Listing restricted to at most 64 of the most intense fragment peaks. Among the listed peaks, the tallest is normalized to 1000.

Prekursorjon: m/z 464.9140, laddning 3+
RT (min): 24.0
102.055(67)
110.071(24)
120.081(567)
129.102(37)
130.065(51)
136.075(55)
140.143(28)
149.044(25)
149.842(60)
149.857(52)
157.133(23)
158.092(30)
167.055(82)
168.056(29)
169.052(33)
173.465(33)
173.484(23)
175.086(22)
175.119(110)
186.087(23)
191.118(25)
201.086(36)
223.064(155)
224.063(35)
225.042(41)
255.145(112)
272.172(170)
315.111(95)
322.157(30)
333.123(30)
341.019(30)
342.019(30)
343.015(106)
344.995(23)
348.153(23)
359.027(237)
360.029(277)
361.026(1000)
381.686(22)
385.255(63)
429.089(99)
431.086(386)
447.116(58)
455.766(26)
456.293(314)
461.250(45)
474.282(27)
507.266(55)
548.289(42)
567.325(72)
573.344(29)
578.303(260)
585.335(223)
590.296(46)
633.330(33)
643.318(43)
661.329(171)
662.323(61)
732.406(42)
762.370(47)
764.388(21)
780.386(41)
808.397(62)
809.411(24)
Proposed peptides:
1. K[GG]FAEAFEAIPR, probability 0.99
Modifications: a diglycine remnant of ubiquitin on K1; Elemental formula: C64H97N17O18; Calculated monoisotopic mass: 1391.7197 Da; Precursor mass error: +0.3 ppm; Explained intensity: 35%; Bonds covered: 8 of 10; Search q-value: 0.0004; Order not fixed by the main ion series: K1-A3
Fragment matches: 102.055 is imm E; 120.081 is imm F; 158.092 is y1-NH3+; 175.119 is y1+; 255.145 is y2-NH3+; 272.172 is y2+; 348.153 is int. FAE; 385.255 is y3+; 456.293 is y4+; 461.250 is b3+; 567.325 is y5-H2O+; 585.335 is y5+; 590.296 is b4+; 643.318 is b5-H2O+; 661.329 is b5+; 732.406 is y6+; 808.397 is b6+

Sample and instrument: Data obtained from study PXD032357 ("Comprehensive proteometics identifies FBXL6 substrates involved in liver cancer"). Biological source: Mus musculus. Protein cleavage by trypsin. Peptides were fragmented with HCD and the spectra were recorded on Orbitrap Fusion.